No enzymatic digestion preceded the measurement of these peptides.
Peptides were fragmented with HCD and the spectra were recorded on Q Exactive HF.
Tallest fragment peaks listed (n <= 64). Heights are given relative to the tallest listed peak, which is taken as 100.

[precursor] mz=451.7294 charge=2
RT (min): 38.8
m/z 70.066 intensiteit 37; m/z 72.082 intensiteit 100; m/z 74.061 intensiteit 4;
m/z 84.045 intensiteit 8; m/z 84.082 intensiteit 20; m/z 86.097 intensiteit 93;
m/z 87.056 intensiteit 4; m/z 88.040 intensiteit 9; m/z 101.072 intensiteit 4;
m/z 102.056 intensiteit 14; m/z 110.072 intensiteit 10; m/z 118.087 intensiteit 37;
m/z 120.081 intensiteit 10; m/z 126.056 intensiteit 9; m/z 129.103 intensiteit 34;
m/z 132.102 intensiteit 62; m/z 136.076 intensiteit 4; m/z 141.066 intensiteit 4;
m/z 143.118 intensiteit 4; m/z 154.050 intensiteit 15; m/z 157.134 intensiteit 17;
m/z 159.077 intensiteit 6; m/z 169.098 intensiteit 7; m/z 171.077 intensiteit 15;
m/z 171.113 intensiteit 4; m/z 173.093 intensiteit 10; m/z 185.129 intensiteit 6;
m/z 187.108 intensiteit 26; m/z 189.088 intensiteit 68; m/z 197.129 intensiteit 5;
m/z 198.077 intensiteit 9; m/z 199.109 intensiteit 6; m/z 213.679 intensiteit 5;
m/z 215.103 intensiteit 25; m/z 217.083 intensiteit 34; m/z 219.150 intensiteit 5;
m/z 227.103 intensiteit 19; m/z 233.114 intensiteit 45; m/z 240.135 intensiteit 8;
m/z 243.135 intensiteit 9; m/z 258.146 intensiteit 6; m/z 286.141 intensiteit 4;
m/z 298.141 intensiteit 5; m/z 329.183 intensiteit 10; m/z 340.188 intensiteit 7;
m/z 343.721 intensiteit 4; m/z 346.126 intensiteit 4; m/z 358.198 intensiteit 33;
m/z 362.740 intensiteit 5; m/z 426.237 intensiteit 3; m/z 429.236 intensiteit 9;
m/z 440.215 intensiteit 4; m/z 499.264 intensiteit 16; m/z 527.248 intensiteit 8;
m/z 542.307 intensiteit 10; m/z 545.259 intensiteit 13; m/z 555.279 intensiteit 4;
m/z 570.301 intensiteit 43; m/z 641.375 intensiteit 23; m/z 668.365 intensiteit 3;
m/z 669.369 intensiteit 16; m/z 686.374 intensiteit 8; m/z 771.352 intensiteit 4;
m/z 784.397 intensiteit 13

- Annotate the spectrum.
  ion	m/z
imm. L/I	86.097
a2	189.088
y1	132.102
imm. P	70.066
b2	217.083
y3	358.198
imm. K-NH3	84.082
imm. E	102.056
b5	545.259
int EKA	329.183
y2-H2O	243.135
y4	429.236
y6	686.374
b5-H2O	527.248
imm. E-H2O	84.045
y3-H2O	340.188
int APE	298.141
b7	771.352
b3	346.126
int EKAP	426.237
y6-H2O	668.365

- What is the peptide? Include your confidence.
  1) SEEKAPEL (prob. 99%)

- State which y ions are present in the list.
  y1, y3, y4 and y6.

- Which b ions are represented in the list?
  b2, b3, b5 and b7.

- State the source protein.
  AN1-type zinc finger protein 5 (ZFAND5, O76080), residues 139 to 146.